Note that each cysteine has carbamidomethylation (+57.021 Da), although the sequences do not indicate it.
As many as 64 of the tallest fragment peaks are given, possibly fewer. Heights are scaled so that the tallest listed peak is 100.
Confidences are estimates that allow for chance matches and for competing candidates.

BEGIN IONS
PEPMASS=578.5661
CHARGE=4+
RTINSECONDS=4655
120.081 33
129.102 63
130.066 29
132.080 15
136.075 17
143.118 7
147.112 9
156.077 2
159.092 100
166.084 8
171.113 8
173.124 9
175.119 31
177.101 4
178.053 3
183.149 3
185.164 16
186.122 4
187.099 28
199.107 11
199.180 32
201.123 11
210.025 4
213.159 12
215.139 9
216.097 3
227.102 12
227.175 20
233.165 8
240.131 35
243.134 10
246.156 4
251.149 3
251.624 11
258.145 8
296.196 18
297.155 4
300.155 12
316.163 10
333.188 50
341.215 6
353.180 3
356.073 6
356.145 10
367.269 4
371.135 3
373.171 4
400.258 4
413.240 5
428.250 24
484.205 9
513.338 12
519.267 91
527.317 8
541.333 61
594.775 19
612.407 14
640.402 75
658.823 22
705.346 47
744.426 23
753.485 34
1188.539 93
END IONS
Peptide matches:
1. KGELLVIIEKPEEQWWSAR (firm)
Modifications: none | Elemental formula: C107H167N27O30 | Calculated monoisotopic mass: 2310.2372 Da | Intensity explained: 70% | From protein: Crk-like protein (Crkl, P47941) | Location: 146-164
Peak labels: 175.119 (y1), 246.156 (y2), 333.188 (y3), 519.267 (y4), 705.346 (y5), 353.180 (y5²⁺), 1188.539 (y9), 594.775 (y9²⁺), 658.823 (y10²⁺), 186.122 (b2), 428.250 (b4), 541.333 (b5), 640.402 (b6), 753.485 (b7), 316.163 (y3-NH3), 251.624 (y4-NH3²⁺), 297.155 (b3-H2O), 400.258 (a4), 513.338 (a5), 612.407 (a6), 185.164 (internal-LV-CO), 199.107 (internal-PE-CO), 199.180 (internal-LL-CO), 213.159 (internal-LV), 215.139 (internal-EL-CO), 227.102 (internal-PE), 227.175 (internal-LL), 243.134 (internal-EL), 258.145 (internal-EK), 300.155 (internal-GEL), 356.145 (internal-PEE), 413.240 (internal-GELL), 484.205 (internal-PEEQ), 159.092 (Imm-W)

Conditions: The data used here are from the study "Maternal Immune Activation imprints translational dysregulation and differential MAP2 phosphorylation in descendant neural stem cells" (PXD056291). Organism of origin: Mus musculus. Enzyme: trypsin. Spectrometer: Q Exactive.